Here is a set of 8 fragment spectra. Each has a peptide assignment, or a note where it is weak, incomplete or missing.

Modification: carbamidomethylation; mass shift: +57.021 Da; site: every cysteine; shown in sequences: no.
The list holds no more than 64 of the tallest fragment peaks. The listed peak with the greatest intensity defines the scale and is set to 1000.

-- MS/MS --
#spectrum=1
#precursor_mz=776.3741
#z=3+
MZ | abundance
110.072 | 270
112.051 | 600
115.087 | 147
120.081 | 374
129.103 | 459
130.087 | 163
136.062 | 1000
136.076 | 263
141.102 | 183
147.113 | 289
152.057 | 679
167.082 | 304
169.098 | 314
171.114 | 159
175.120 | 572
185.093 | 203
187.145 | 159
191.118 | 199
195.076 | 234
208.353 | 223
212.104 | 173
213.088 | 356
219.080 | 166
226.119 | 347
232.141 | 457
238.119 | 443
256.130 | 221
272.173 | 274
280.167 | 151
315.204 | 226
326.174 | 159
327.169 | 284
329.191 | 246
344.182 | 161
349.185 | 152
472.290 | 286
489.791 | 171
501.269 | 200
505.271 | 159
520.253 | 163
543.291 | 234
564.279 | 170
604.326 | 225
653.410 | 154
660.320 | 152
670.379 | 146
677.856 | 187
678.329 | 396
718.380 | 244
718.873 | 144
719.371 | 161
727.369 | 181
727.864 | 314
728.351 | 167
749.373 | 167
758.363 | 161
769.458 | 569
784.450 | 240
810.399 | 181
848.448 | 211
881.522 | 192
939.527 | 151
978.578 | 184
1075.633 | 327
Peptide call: [Acetyl]-STIM[Oxidation]ASSPTHT[Phospho]PPPSTVPRPK (confidence 0.50); else [Acetyl]-STIM[Oxidation]ASS[Phospho]PTHTPPPSTVPRPK (confidence 0.25); else [Acetyl]-STIM[Oxidation]AS[Phospho]SPTHTPPPSTVPRPK (confidence 0.10); else [Acetyl]-STIM[Oxidation]ASSPT[Phospho]HTPPPSTVPRPK (confidence 0.05)
The site of the modification is ambiguous.
Species: Neurospora crassa
Matched peaks (best match): y1+ +K = 147.113, y8+ = 881.522, y9+ +P = 978.578, y9++ = 489.791, y10+ +P = 1075.633, b3+ +[Acetyl]-STI = 344.182, y1-H2O+ = 129.103, y1-NH3+ = 130.087, b2-H2O+ = 213.088, b3-H2O+ = 326.174, H immonium = 110.072

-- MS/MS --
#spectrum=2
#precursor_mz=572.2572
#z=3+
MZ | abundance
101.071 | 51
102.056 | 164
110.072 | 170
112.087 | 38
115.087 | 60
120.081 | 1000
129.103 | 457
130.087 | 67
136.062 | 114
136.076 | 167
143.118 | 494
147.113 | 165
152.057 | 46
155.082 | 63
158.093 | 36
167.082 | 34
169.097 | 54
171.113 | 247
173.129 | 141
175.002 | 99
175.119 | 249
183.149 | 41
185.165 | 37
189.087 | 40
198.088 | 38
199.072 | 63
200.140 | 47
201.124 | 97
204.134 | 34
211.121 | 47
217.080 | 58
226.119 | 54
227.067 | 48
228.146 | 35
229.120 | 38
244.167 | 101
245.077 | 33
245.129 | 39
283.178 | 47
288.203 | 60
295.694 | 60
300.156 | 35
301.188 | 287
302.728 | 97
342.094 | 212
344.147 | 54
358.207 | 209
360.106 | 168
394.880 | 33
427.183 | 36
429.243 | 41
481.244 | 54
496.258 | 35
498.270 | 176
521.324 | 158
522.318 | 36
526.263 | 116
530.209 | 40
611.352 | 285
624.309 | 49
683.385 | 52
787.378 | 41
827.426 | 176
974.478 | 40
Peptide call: AVEDDIFSELS[Phospho]AGPGK (confidence 0.98)
Matched intensity: 66% | Backbone bonds with an ion: 8 of 15 | Species: Neurospora crassa
Matched peaks: y1+ +K = 147.113, y2+ +G = 204.134, y3+ +P = 301.188, y4+ +G = 358.207, y5+ +A = 429.243, b2+ +AV = 171.113, b3+ +E = 300.156, b5+ +DD = 530.209, y1-H2O+ = 129.103, y1-NH3+ = 130.087, y3-H2O+ = 283.178, y6-H3PO4+ = 498.270, y7-H3PO4+ = 611.352, y9-H3PO4+ = 827.426, a2+ = 143.118, int. GP = 155.082, int. SE-CO = 189.087, int. SE-H2O = 199.072, int. VE-CO = 201.124, int. SE = 217.080, int. AGP = 226.119, int. ED-H2O = 227.067, int. VE = 229.120, int. ED = 245.077, int. EDD-H2O = 342.094, int. VED = 344.147, int. EDD = 360.106, E immonium = 102.056, F immonium = 120.081

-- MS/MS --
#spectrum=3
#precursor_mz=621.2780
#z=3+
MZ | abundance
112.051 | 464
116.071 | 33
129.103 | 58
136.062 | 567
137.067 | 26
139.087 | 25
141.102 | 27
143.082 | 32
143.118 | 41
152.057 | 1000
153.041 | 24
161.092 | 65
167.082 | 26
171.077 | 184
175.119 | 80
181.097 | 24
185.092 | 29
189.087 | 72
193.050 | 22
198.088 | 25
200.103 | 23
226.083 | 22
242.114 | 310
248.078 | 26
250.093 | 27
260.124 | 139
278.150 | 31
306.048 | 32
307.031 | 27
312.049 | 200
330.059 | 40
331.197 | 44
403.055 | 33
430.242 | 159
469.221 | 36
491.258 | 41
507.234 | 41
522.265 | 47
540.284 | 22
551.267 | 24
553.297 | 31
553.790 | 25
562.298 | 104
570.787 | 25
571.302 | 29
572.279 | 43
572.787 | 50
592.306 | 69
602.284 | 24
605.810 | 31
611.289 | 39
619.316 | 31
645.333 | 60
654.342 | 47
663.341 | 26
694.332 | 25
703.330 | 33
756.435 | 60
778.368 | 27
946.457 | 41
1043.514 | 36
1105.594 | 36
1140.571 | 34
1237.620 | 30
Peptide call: TSAVPS[Phospho]STGAS[Phospho]PTKPSAR (confidence 0.40); else TSAVPSS[Phospho]TGAS[Phospho]PTKPSAR (confidence 0.20); else TSAVPSST[Phospho]GAS[Phospho]PTKPSAR (confidence 0.15); else TSAVPS[Phospho]S[Phospho]TGASPTKPSAR (confidence 0.05); else none of these (confidence 0.20)
The site of the modification is ambiguous.
Species: Neurospora crassa
Matched peaks (best match): y1+ +R = 175.119, y4+ +PSA = 430.242, y7+ +PTK = 756.435, b2+ +TS = 189.087, b3+ +A = 260.124, y12-H3PO4++ = 571.302, y12-H2O++ = 611.289, y14-H3PO4++ = 703.330, b2-H2O+ = 171.077, b3-H2O+ = 242.114, a2+ = 161.092

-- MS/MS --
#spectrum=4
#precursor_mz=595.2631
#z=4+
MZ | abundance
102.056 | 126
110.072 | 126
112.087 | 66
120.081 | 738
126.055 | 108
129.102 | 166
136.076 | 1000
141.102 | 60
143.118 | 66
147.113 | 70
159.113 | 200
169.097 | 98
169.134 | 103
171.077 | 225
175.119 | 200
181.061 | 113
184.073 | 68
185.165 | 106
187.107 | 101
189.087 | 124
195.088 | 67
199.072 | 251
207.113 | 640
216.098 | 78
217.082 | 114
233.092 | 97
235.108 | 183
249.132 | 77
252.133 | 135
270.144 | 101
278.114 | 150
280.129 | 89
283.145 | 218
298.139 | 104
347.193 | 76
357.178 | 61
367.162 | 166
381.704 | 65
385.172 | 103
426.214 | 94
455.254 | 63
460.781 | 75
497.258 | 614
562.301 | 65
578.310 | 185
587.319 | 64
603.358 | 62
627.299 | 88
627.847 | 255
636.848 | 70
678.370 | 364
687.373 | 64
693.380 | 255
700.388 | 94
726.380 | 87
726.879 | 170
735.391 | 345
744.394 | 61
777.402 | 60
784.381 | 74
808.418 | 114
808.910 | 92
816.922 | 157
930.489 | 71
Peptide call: ESVS[Phospho]FYNTVSRPAS[Phospho]PVGGHRA (confidence 0.70); else ESVSFY[Phospho]NTVSRPAS[Phospho]PVGGHRA (confidence 0.15); else ES[Phospho]VSFYNTVSRPAS[Phospho]PVGGHRA (confidence 0.05)
The site of the modification is ambiguous.
Species: Neurospora crassa
Matched peaks (best match): y5+ = 497.258, y5++ = 249.132, y7+ +PV = 693.380, y7++ = 347.193, b2+ +ES = 217.082, y8-H3PO4++ = 381.704, y10-H3PO4+ = 930.489, y12-H3PO4++ = 587.319, y12-H2O++ = 627.299, y13-H3PO4++ = 636.848, y14-H3PO4++ = 687.373, y15-H3PO4++ = 744.394, y15-H2O++ = 784.381, b2-H2O+ = 199.072, b3-H2O+ = 298.139, b4-H3PO4+ = 385.172, a1+ = 102.056, a2+ = 189.087, int. PA-CO = 141.102, int. SV-CO = 159.113, int. PA = 169.097, int. SV = 187.107, int. GH = 195.088, int. NT = 216.098, int. YN = 278.114, H immonium = 110.072, R-NH3 immonium = 112.087, F immonium = 120.081, Y immonium = 136.076

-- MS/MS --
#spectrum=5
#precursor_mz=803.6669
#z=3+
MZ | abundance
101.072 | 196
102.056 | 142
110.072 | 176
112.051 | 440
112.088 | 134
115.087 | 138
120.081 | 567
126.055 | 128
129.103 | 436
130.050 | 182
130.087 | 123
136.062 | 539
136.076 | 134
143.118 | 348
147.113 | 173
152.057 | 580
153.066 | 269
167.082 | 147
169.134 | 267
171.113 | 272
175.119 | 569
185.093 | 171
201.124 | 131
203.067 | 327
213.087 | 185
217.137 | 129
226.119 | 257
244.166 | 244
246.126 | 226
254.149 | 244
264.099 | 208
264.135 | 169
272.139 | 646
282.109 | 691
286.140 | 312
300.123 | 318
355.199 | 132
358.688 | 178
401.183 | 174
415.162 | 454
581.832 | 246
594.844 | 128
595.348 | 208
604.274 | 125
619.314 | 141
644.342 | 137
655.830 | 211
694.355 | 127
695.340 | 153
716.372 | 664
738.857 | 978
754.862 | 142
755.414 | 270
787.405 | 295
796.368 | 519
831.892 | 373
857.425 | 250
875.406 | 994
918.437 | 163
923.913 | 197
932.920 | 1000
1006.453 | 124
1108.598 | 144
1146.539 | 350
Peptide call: [Acetyl]-ST[Phospho]SFDSADSSRPMMAPTTQNR (confidence 0.35); else [Acetyl]-S[Phospho]TSFDSADSSRPMMAPTTQNR (confidence 0.35); else [Acetyl]-STS[Phospho]FDSADSSRPMMAPTTQNR (confidence 0.30)
The site of the modification is ambiguous.
Species: Neurospora crassa
Matched peaks (best match): y1+ +R = 175.119, y5+ = 619.314, y6+ +P = 716.372, y6++ = 358.688, y7+ +A = 787.405, y10+ +PMM = 1146.539, y12++ +SR = 695.340, y13++ +S = 738.857, y14++ +D = 796.368, y15++ +A = 831.892, y16++ +S = 875.406, y17++ +D = 932.920, y18++ +F = 1006.453, b1+ +[Acetyl]-S = 130.050, y2-NH3+ = 272.139, y17-H2O++ = 923.913, b2-H3PO4+ = 213.087, b3-H3PO4+ = 300.123, a1+ = 102.056, int. DS = 203.067, int. MAPT = 401.183, Q immonium = 101.072, R-NH3 immonium = 112.088, F immonium = 120.081

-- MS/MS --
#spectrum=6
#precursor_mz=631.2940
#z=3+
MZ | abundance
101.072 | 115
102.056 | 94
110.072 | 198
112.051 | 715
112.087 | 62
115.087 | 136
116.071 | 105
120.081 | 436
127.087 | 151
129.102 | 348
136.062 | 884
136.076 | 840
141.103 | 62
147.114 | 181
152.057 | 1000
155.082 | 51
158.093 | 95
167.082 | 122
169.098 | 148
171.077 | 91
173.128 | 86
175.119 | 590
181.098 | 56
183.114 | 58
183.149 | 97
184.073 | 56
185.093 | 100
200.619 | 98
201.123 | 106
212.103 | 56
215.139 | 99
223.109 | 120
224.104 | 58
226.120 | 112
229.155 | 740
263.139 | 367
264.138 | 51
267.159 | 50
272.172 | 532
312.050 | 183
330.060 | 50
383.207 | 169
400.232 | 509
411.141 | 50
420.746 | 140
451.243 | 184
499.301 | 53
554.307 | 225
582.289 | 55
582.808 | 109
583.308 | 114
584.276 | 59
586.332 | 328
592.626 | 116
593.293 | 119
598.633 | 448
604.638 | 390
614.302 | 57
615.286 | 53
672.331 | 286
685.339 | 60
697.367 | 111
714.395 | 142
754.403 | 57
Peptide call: SRS[Phospho]PVYGTSYQSVPAGR (confidence 0.35); else S[Phospho]RSPVYGTSYQSVPAGR (confidence 0.25); else SRSPVY[Phospho]GTSYQSVPAGR (confidence 0.10); else SRSPVYGTSY[Phospho]QSVPAGR (confidence 0.10); else none of these (confidence 0.20)
The site of the modification is ambiguous.
Matched peaks (best match): y1+ +R = 175.119, y4+ +PAG = 400.232, y4++ = 200.619, y5+ +V = 499.301, y6+ +S = 586.332, y7+ +Q = 714.395, b3+ +SRS[Phospho] = 411.141, y1-NH3+ = 158.093, y4-NH3+ = 383.207, y7-NH3+ = 697.367, prec-H3PO4+++ = 598.633, int. PAG = 226.120, Q immonium = 101.072, R-NH3 immonium = 112.087, Y immonium = 136.076

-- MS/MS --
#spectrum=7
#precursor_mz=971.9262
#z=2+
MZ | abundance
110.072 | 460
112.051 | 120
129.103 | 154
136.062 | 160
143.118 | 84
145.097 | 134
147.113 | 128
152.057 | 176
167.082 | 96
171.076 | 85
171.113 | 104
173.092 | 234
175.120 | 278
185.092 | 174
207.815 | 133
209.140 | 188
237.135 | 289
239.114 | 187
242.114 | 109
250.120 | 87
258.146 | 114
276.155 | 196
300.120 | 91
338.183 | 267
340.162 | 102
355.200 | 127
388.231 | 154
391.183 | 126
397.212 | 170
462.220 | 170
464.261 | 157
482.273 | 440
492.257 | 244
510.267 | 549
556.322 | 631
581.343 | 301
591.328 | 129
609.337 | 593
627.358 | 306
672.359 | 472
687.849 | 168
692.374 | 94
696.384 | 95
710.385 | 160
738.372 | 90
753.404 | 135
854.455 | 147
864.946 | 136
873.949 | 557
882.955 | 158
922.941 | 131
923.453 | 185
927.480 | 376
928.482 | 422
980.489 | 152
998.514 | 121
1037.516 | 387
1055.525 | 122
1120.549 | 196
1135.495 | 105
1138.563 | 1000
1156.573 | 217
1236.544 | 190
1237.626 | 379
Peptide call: GLTTHVT[Phospho]GGSTGS[Phospho]APAGGVR (confidence 0.85); else GLTTHVTGGS[Phospho]TGS[Phospho]APAGGVR (confidence 0.10)
The site of the modification is ambiguous.
Matched intensity: 40% | Backbone bonds with an ion: 7 of 19 | Species: Neurospora crassa
Matched peaks (best match): y1+ +R = 175.120, y4+ +GGV = 388.231, y6+ +PA = 556.322, y7+ +A = 627.358, b2+ +GL = 171.113, b5+ +TTH = 510.267, b6+ +V = 609.337, y8-H3PO4+ = 696.384, y9-H3PO4+ = 753.404, y10-H3PO4+ = 854.455, y13-H3PO4+ = 1055.525, y13-H2O+ = 1135.495, y14-H3PO4+ = 1236.544, b4-H2O+ = 355.200, b5-H2O+ = 492.257, b6-H2O+ = 591.328, b7-H3PO4+ = 692.374, a2+ = 143.118, a5+ = 482.273, a6+ = 581.343, prec-H3PO4++ = 922.941, int. THV = 338.183, int. TTH = 340.162, H immonium = 110.072

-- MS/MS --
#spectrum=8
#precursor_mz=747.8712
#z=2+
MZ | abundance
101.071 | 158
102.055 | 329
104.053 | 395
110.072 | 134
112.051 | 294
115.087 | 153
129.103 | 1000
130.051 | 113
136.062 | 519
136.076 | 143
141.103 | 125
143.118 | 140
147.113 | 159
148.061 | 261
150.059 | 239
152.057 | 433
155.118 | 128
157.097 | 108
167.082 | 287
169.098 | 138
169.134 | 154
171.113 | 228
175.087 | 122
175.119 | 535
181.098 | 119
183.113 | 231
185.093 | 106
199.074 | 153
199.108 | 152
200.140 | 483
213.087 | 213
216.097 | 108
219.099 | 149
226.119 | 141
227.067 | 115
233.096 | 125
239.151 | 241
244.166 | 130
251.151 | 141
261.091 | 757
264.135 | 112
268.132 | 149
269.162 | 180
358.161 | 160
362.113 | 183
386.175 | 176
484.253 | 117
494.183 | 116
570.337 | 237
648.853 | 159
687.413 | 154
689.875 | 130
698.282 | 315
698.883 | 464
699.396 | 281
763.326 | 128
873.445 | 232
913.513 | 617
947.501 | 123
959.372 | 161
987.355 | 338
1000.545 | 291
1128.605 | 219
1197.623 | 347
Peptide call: KAS[Phospho]QSPESGVVVAR (confidence 0.85); else none of these (confidence 0.15)
Matched intensity: 27% | Backbone bonds with an ion: 6 of 13 | Species: Neurospora crassa
Matched peaks: y1+ +R = 175.119, y7+ = 687.413, y9+ +PE = 913.513, y10+ +S = 1000.545, y11+ +Q = 1128.605, b2+ +KA = 200.140, y12-H3PO4+ = 1197.623, b2-NH3+ = 183.113, b3-H3PO4+ = 269.162, b5-H3PO4+ = 484.253, prec-H3PO4++ = 698.883, Q immonium = 101.071, E immonium = 102.055

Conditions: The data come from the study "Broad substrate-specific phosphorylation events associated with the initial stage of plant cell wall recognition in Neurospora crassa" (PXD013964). Species sampled: Neurospora crassa. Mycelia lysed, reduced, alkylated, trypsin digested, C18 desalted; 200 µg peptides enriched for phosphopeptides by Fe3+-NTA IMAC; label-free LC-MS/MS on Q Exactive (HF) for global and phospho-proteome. Digestion: trypsin.